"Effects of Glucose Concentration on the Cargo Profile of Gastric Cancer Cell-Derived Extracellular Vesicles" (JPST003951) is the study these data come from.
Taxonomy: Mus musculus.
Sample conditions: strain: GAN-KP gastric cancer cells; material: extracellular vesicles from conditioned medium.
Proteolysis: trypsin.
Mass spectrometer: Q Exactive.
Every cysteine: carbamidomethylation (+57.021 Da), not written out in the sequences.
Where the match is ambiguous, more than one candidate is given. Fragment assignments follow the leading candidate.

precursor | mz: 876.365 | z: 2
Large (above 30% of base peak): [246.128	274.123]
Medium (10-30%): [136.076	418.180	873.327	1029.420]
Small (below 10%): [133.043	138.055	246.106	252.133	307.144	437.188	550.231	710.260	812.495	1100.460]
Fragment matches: {"a1": 133.043, "imm(Y)": 136.076, "a2": 246.128, "b2": 274.123, "y2": 307.144, "y3-NH3": 418.180, "b3": 437.188, "y4": 550.231, "y5": 710.260, "y6": 873.327, "y8": 1029.420, "y9": 1100.460}
Sequences that fit:
1. CIYNTAGVYCDQCK (confident)
Elemental formula: C72H110N20O25S3; Cleavages seen: 8 of 13; Protein: Laminin subunit gamma-2 (Lamc2, Q61092); Organism: Mus musculus; Order taken from the database: C1-I2, N4-T5, G7-V8, D11-Q12, C13-K14